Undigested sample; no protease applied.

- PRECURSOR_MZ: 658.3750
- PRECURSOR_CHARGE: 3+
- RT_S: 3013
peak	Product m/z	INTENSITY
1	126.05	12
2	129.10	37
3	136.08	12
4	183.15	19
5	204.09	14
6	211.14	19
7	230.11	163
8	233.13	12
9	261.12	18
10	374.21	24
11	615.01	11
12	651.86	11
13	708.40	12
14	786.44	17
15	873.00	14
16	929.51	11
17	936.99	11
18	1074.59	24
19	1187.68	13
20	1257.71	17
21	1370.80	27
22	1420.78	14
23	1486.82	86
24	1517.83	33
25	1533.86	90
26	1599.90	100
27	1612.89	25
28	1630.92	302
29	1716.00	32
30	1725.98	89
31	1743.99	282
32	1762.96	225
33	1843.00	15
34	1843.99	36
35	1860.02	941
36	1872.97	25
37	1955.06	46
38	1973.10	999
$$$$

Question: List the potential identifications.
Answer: IPYISSREKIDISKIPN [0.99]

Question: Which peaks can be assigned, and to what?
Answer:
1973.10: p+
1860.02: y16+
1630.92: b14+
1743.99: b15+
1762.96: y15+
230.11: y2+
1599.90: y14+
1725.98: b15-H2O+
1486.82: y13+
1716.00: a15+
1612.89: b14-H2O+
1074.59: b9+
374.21: b3+
211.14: b2+
183.15: a2+
261.12: int. PY
786.44: y7+
1843.00: y16-NH3+
1187.68: b10+
136.08: immonium Y
708.40: b12++
233.13: int. PY-CO
651.86: b11++

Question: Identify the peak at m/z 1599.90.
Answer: At m/z 1599.90 the ion is y14+, which denotes the last 14 residues (ISSREKIDISKIPN), charge 1+.

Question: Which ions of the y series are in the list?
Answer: y2, y7, y13, y14, y15 and y16.

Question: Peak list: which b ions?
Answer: b2, b3, b9, b10, b11, b12, b14 and b15.

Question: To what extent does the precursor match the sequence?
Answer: The calculated m/z comes out at 658.3737, for an error of +1.9 ppm.